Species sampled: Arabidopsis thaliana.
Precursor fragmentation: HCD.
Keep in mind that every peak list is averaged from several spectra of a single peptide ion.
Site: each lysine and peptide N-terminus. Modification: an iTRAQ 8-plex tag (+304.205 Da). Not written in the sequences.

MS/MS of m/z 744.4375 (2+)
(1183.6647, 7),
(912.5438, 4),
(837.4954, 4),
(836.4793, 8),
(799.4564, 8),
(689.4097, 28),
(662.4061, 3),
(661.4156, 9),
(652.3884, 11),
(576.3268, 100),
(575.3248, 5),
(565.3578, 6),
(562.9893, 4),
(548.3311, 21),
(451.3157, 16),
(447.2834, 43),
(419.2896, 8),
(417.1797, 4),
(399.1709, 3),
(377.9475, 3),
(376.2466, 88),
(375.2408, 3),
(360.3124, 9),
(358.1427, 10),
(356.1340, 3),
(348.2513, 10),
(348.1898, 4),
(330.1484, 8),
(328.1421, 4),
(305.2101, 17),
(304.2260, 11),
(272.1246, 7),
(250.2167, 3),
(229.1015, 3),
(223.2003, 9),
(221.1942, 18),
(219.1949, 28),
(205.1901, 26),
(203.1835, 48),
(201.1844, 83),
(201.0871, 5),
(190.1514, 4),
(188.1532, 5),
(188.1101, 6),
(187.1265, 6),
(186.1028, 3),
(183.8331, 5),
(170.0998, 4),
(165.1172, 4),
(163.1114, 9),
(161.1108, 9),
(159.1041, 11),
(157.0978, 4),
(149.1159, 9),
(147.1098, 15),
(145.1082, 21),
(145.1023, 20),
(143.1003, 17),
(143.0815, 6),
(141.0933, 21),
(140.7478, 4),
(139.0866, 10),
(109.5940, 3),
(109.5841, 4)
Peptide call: AAEIFSNK (firm, 99%)
Theoretical neutral mass: 1486.8605 Da
Share of listed intensity explained: 43%
Cleavages seen: 7 of 7
Species: Arabidopsis thaliana
Stretches of unproven order: none
Ion assignments: {"451.3157": "y_1", "565.3578": "y_2", "652.3884": "y_3", "799.4564": "y_4", "912.5438": "y_5", "376.2466": "b_1", "447.2834": "b_2", "576.3268": "b_3", "689.4097": "b_4", "836.4793": "b_5", "348.2513": "a_1", "419.2896": "a_2", "548.3311": "a_3", "661.4156": "a_4", "348.1898": "int IFS", "305.2101": "tag ion", "837.4954": "b_5 13C"}